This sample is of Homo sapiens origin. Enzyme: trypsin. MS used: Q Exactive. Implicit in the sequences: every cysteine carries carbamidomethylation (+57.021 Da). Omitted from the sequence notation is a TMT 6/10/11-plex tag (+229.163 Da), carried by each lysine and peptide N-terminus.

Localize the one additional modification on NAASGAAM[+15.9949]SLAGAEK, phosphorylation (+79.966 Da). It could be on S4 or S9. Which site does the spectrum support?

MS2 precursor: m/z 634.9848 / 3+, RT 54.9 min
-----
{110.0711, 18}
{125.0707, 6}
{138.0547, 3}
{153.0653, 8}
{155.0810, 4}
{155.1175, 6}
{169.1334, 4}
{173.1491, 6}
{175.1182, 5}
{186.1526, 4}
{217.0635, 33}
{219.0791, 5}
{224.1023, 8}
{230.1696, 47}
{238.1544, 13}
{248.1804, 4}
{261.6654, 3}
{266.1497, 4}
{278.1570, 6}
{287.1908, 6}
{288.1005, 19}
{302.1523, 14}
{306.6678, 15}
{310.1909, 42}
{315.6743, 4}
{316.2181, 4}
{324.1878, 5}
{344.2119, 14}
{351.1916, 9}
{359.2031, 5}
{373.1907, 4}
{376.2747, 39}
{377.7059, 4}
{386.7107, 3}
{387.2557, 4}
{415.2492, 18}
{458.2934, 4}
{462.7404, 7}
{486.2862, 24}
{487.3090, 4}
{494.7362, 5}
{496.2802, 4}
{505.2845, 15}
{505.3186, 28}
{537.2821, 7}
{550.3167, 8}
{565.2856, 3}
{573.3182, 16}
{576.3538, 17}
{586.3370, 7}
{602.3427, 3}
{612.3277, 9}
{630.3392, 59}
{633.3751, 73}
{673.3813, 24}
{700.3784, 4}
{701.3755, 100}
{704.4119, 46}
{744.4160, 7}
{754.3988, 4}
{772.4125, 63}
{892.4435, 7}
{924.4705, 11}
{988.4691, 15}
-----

NAASGAAM[+15.9949]S[+79.9663]LAGAEK, modified at S9. Checked against b5 at 630.3392, b6 at 701.3755 and b7 at 772.4125: S9 fits, no fit for S4.

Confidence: 0.99
Marked peaks: int AM[+15.9949] = 219.08; whole tag = 230.17; a1 = 316.22; b1 = 344.21; y1 = 376.27; a2 = 387.26; b2 = 415.25; a3 = 458.29; b3 = 486.29; y2-18 = 487.31; y2 = 505.32; b4 = 573.32; y3 = 576.35; a5 = 602.34; b5-18 = 612.33; b5 = 630.34; y4 = 633.38; a6 = 673.38; b6 = 701.38; y5 = 704.41; a7 = 744.42; b7-18 = 754.40; b7 = 772.41; b9-98 = 988.47